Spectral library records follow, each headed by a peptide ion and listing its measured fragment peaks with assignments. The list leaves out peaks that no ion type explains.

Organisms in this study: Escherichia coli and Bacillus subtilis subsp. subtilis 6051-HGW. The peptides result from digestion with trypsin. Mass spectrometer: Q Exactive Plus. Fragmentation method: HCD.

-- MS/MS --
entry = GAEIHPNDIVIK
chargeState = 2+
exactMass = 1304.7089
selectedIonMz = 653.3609
| Mass | Relative intensity (%) | annotation |
| ---: | ---: | ---: |
| 101.071 | 8 | a2 |
| 102.055 | 10 | imm(E) |
| 110.072 | 29 | imm(H) |
| 129.066 | 22 | b2 |
| 129.102 | 38 | y1-18 |
| 130.087 | 28 | y1-17 |
| 147.113 | 57 | y1 |
| 258.109 | 40 | b3 |
| 260.197 | 37 | y2 |
| 468.265 | 11 | y8^2 |
| 480.256 | 15 | a5 |
| 508.253 | 45 | b5 |
| 798.472 | 100 | y7 |
| 834.373 | 14 | b8 |
| 935.530 | 15 | y8 |
| 947.446 | 34 | b9 |
| 1046.522 | 51 | b10 |
| 1159.619 | 9 | b11 |
Est. probability: 99%

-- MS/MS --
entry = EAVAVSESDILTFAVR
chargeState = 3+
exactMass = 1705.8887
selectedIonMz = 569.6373
| Mass | Relative intensity (%) | annotation |
| ---: | ---: | ---: |
| 120.081 | 7 | imm(F) |
| 143.117 | 9 | int(AV-28) |
| 171.112 | 9 | int(AV) |
| 173.092 | 7 | a2 |
| 175.118 | 20 | y1 |
| 183.076 | 4 | b2-18 |
| 189.086 | 6 | int(SE-28) |
| 201.086 | 17 | b2 |
| 217.082 | 7 | int(SE) |
| 242.150 | 4 | int(AVA) |
| 258.145 | 5 | int(AVS) |
| 282.144 | 23 | b3-18 |
| 300.156 | 9 | b3 |
| 345.224 | 26 | y3 |
| 353.183 | 30 | b4-18 |
| 371.193 | 25 | b4 |
| 452.250 | 9 | b5-18 |
| 470.261 | 21 | b5 |
| 492.291 | 34 | y4 |
| 593.340 | 100 | y5 |
| 706.423 | 74 | y6 |
| 888.391 | 8 | b9 |
| 1003.554 | 7 | y9-18 |
Est. probability: 99%